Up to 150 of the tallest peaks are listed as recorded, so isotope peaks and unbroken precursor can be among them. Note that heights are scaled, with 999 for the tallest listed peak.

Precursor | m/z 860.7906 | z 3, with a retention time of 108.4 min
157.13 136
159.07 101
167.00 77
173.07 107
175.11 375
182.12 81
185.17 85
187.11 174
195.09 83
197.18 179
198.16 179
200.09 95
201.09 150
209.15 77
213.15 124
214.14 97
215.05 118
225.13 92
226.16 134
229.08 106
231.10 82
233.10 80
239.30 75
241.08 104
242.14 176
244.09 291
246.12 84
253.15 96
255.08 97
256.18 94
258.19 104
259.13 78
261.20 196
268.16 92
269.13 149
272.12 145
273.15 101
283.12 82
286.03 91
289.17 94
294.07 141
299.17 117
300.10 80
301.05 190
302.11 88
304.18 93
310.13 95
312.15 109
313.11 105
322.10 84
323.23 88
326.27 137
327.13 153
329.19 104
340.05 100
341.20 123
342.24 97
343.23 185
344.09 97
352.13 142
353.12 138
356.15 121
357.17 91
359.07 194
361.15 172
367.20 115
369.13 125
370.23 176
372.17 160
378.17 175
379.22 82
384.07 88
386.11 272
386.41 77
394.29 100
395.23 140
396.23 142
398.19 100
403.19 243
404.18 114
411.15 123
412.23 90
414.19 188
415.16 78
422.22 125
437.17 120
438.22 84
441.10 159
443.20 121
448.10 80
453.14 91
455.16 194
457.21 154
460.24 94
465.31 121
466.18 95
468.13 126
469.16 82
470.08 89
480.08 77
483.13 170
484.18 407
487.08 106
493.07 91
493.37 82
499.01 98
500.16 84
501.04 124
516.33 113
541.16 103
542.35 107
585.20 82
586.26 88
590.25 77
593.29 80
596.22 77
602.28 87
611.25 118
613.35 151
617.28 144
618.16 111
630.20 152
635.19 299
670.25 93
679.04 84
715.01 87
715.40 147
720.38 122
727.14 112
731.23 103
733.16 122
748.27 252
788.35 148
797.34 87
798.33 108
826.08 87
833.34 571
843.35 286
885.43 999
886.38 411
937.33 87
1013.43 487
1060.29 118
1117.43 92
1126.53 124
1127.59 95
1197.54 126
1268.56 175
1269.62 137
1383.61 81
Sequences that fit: not identified

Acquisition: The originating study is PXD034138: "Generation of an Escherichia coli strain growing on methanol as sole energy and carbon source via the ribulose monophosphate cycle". The sample material stems from Escherichia coli. The study compares the proteome of an ancestral methanol-dependent Escherichia coli strain (BW25113 ΔfrmA ΔtpiA expressing mdh, hps and phi) grown on methanol plus pyruvate with that of an evolved synthetic methylotroph grown on methanol alone. Five biological replicate cultures per strain were harvested at mid-exponential phase and analysed by label-free proteomics. Conditions of this sample: material: cells. Proteins were digested with trypsin. The instrument used was Orbitrap Fusion Lumos. Fragment tolerance: 0.5 m/z.